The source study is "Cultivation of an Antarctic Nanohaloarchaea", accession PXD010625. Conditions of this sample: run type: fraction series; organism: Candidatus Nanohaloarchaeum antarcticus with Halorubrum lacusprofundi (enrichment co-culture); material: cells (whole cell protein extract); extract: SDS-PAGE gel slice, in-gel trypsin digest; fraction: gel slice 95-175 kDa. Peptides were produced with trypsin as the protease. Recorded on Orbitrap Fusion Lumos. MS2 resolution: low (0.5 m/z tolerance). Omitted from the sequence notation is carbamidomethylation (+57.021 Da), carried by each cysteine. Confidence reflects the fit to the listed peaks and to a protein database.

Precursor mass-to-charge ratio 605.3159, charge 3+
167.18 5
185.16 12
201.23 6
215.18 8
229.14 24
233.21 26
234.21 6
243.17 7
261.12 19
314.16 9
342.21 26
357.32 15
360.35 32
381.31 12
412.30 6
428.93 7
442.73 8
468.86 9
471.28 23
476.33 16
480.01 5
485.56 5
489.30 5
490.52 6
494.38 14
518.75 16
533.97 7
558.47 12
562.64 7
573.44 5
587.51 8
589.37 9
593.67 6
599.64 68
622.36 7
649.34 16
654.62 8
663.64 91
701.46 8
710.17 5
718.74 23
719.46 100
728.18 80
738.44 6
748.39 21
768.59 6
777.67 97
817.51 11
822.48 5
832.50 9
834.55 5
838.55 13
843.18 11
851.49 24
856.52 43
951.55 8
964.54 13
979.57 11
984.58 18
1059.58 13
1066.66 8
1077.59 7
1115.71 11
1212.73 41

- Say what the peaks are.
  719.46 -> y6; 777.67 -> y13²⁺; 663.64 -> y11²⁺; 728.18 -> y12²⁺; 599.64 -> precursor-H2O³⁺; 856.52 -> y7; 1212.73 -> y10; 360.35 -> b3 or y6²⁺; 233.21 -> a2; 342.21 -> b3-H2O; 261.12 -> b2; 984.58 -> y8; 518.75 -> y13³⁺; 476.33 -> y4-H2O; 494.38 -> y4; 838.55 -> y7-H2O; 381.31 -> y3; 558.47 -> y9²⁺; 1115.71 -> y9; 843.18 -> y14²⁺; 654.62 -> y11-H2O²⁺; 442.73 -> y11³⁺; 701.46 -> y6-H2O; 243.17 -> b2-H2O; 1077.59 -> b9-H2O; 622.36 -> y5; 428.93 -> y7²⁺; 768.59 -> y13-H2O²⁺; 489.30 -> b4

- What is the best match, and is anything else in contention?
  EMVELPMKHPQIFSK
Chance of being right: 0.99
Alternatives: none close

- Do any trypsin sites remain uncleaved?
  1 in total, after K8.

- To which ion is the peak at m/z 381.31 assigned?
  You are looking at y3 at m/z 381.31, which corresponds to the last 3 residues (FSK), charge 1+.

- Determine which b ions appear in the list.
  b2 and b4.